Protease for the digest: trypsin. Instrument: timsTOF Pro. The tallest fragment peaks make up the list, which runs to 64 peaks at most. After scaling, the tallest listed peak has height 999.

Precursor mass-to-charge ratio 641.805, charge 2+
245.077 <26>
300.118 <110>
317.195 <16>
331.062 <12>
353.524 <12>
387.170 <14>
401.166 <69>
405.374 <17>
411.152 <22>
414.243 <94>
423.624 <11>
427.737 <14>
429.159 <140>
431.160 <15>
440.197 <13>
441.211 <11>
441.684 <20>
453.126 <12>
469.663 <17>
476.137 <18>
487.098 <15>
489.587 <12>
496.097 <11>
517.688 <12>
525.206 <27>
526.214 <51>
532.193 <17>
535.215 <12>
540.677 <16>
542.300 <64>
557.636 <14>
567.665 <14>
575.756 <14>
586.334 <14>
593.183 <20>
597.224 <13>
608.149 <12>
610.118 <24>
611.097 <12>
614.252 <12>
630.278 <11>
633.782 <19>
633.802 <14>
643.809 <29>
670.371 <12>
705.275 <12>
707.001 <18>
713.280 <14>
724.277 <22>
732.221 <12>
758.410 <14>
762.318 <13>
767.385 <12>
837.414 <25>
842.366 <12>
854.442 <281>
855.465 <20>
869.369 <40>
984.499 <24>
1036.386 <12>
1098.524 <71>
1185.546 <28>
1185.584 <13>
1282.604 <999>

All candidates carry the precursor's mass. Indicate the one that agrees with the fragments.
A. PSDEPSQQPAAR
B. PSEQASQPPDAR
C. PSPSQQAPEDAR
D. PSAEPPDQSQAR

PSDEPSQQPAAR, labeled A.

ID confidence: almost certain
Fragment annotation:
ion	m/z
b3	300.118
y3	317.195
a4	401.166
b4-H2O	411.152
y4	414.243
b4	429.159
PSQQ internal	441.211
b5	526.214
y5	542.300
y6	670.371
b7-NH3	724.277
y8-NH3	837.414
y8	854.442
b8	869.369
y10	1098.524
y11	1185.546
parent	1282.604